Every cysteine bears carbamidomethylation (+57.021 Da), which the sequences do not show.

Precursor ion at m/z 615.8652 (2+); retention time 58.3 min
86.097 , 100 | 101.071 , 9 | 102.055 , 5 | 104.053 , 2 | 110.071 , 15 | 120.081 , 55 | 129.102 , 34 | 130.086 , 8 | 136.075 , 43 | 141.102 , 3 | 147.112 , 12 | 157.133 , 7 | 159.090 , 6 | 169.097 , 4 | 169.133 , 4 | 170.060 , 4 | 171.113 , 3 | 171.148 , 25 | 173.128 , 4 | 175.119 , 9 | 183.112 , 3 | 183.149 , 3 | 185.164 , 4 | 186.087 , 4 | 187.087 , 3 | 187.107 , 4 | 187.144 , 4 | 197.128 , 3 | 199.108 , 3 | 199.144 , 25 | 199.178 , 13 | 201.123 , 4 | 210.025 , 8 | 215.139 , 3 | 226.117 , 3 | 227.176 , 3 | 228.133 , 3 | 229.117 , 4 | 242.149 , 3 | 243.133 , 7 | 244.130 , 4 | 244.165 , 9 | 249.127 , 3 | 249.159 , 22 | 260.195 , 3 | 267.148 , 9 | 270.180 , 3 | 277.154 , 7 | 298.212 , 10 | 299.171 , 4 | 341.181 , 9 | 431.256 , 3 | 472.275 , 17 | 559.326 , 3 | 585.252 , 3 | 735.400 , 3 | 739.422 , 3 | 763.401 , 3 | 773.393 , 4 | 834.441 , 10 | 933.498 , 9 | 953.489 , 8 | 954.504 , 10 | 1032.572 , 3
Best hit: VVVVAGFQGLNK
Probability: 99%
Other contenders: none found
PTMs: none; Formula: C57H95N15O15; Monoisotopic mass: 1229.7132 Da; Precursor error: +2.1 ppm; Intensity explained: 53%; Cleavages seen: 7 of 11; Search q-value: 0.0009; Neutral mass: 1229.716 Da
Annotation: immonium L/I at 86.10, immonium Q at 101.07, immonium F at 120.08, y1-H2O at 129.10, y1-NH3 at 130.09, y1 at 147.11, int(VA) at 171.11, a2 at 171.15, int(QG) at 186.09, b2 at 199.14, int(LN) at 228.13, y2-NH3 at 244.13, int(VVA) at 270.18, b3 at 298.21, int(QGL) at 299.17, y4 at 431.26, y5 at 559.33, y7 at 763.40, y8 at 834.44, y9 at 933.50, y10 at 1032.57

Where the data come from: Experimental condition: organism: human gut metagenome; material: feces; clinical group: healthy; extract: protein fraction from sequential DNA/RNA/protein extraction, in-gel tryptic digest. For digestion, trypsin was used. Recorded on Q Exactive HF.